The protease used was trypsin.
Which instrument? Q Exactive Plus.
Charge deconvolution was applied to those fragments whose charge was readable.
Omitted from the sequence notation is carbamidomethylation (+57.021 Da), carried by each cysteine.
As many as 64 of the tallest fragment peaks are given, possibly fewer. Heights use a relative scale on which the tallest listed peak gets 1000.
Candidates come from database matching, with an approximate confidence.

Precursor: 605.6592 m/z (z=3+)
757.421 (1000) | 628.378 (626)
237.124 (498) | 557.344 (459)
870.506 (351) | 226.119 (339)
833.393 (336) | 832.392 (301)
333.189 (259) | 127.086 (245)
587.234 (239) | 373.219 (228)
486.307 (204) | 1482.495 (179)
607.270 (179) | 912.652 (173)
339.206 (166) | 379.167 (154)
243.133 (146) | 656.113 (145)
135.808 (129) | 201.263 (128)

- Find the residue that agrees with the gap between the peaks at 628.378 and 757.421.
  The step is 129.043; glutamate (E) has residue mass 129.043 and matches it.

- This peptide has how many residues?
  It contains 16 residues.

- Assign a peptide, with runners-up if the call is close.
  TYNLDPQLLEAAITPR
Confidence: very high
Alternatives: none

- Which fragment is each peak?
  y7 757.421, y6 628.378, a2 237.124, y5 557.344, y8 870.506, internal PQ 226.119, b7 832.392, y3 373.219, y4 486.307, b5 607.270, internal PQL 339.206, b3 379.167, internal LE 243.133

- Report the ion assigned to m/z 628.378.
  That peak, m/z 628.378, is y6: the last 6 residues (AAITPR), charge 1+.

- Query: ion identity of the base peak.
  The identity of the m/z 757.421 peak is y7: the last 7 residues (EAAITPR), charge 1+.